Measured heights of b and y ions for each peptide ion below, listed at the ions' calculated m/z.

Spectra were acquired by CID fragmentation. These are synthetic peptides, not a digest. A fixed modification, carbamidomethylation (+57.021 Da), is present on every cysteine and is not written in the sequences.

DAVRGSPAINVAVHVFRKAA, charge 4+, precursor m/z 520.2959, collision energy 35
161.092 1 y2
187.071 43 b2
198.124 3 y5(3+)
221.624 2 b4(2+)
223.148 3 y4(2+)
231.147 10 y6(3+)
250.135 2 b5(2+)
276.833 6 y7(3+)
286.140 12 b3
289.187 7 y3
293.651 48 b6(2+)
309.856 8 y8(3+)
333.535 61 y9(3+)
342.177 107 b7(2+)
346.216 17 y6(2+)
366.557 27 y10(3+)
377.696 179 b8(2+)
404.572 118 y11(3+)
414.746 66 y7(2+)
434.238 222 b9(2+)
442.241 281 b4
442.266 281 y12(3+)
445.288 58 y4
463.253 57 b14(3+)
464.280 90 y8(2+)
465.945 28 y13(3+)
491.259 344 b10(2+)
496.276 62 b15(3+)
498.296 519 y14(3+)
499.798 958 y9(2+)
527.307 23 y15(3+)
540.793 127 b11(2+)
545.298 20 b16(3+)
546.314 15 y16(3+)
549.333 249 y10(2+)
586.294 194 b6
592.357 56 y5
597.332 32 b17(3+)
598.348 103 y17(3+)
606.354 999 y11(2+)
625.846 100 b13(2+)
631.371 474 y18(3+)
662.896 377 y12(2+)
663.710 380 b19(3+)
683.347 17 b7
691.425 27 y6
694.376 21 b14(2+)
698.415 146 y13(2+)
746.941 180 y14(2+)
754.384 538 b8
790.457 1 y15(2+)
817.444 3 b16(2+)
828.484 42 y7
867.468 72 b9
895.495 1 b17(2+)
897.018 1 y17(2+)
927.552 11 y8
946.552 1 y18(2+)
959.542 1 b18(2+)
981.511 42 b10
998.589 1 y9
1151.617 1 b12

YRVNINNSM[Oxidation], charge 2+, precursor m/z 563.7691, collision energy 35
166.053 88 y1
253.085 266 y2
267.145 1 b4(2+)
320.172 173 b2
367.128 125 y3
419.240 127 b3
437.730 11 b7(2+)
481.171 786 y4
481.246 786 b8(2+)
482.237 75 y8(2+)
533.283 240 b4
594.255 149 y5
646.367 999 b5
708.298 74 y6
760.410 309 b6
807.367 150 y7
874.453 416 b7
961.485 471 b8
963.468 11 y8

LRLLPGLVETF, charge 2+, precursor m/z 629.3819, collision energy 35
267.134 182 y2
270.192 17 b2
382.263 17 b7(2+)
383.277 20 b3
396.177 84 y3
431.797 105 b8(2+)
495.245 93 y4
496.319 999 b9(2+)
496.361 999 b4
546.842 925 b10(2+)
593.413 22 b5
608.329 7 y5
650.435 15 b6
665.350 7 y6
762.403 608 y7
763.519 509 b7
862.587 435 b8
875.487 18 y8
988.571 20 y9
991.630 334 b9
1092.678 54 b10
1144.672 1 y10

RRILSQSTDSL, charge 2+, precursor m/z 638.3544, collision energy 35
219.134 4 y2
313.210 6 b2
334.161 1 y3
377.738 8 b6(2+)
421.254 6 b7(2+)
426.294 2 b3
435.209 2 y4
471.778 11 b8(2+)
522.241 24 y5
529.291 999 b9(2+)
539.378 4 b4
560.304 3 y10(2+)
572.807 37 b10(2+)
626.410 2 b5
650.299 2 y6
737.331 23 y7
754.468 2 b6
841.500 1 b7
850.415 1 y8
942.548 1 b8
963.499 2 y9
1057.575 1 b9
1119.600 3 y10
1144.607 1 b10